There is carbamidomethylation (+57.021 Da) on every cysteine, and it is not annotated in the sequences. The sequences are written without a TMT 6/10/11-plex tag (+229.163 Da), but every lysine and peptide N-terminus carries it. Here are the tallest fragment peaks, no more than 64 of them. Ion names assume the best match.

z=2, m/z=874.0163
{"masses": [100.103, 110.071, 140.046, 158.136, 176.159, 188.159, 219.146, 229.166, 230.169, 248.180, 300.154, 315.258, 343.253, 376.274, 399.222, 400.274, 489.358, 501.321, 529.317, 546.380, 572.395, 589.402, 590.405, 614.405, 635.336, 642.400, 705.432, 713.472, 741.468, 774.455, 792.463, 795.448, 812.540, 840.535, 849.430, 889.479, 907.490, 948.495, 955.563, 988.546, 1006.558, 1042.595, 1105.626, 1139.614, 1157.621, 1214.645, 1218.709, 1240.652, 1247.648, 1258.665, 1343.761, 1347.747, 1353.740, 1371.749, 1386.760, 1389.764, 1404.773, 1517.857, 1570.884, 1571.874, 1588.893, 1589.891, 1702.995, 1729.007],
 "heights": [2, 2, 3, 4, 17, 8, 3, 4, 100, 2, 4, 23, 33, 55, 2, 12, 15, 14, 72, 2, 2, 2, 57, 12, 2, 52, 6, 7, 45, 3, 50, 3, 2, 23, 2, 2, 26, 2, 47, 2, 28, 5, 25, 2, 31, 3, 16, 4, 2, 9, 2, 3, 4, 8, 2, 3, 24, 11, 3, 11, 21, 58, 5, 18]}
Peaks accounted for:
  376.274 y_1+
  489.358 y_2+
  590.405 y_3+
  705.432 y_4+
  792.463 y_5+
  907.490 y_6+
  1006.558 y_7+
  1105.626 y_8+
  1218.709 y_9+
  1347.747 y_10+
  1404.773 y_11+
  343.253 b_1+
  400.274 b_2+
  529.317 b_3+
  642.400 b_4+
  741.468 b_5+
  840.535 b_6+
  955.563 b_7+
  1042.595 b_8+
  1157.621 b_9+
  1258.665 b_10+
  1371.749 b_11+
  572.395 y_3-H2O+
  774.455 y_5-H2O+
  889.479 y_6-H2O+
  988.546 y_7-H2O+
  1386.760 y_11-H2O+
  1139.614 b_9-H2O+
  1240.652 b_10-H2O+
  1353.740 b_11-H2O+
  315.258 a_1+
  501.321 a_3+
  614.405 a_4+
  713.472 a_5+
  812.540 a_6+
  1343.761 a_11+
  300.154 internal GEI
  399.222 internal GEIV
  230.169 intact tag
Match: LGEIVVDSDTLK, high
Modified residues: only the fixed ones
Monoisotopic mass: 1746.0181 Da
Intensity explained: 81%
Backbone bonds with an ion: 11 of 11
Protein: protein-tyrosine-phosphatase (NEMVEDRAFT_v1g205787, A7S2I3)
Protein positions: 564-575
Neutral mass: 1746.018 Da
Order taken from the database: none

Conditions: In terms of species, the sample is from Nematostella vectensis. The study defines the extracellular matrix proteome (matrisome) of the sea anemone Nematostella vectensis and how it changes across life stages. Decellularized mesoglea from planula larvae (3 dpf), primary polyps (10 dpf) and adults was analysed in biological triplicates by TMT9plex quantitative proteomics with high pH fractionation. Proteins were cut into peptides with trypsin. Which instrument? Q Exactive.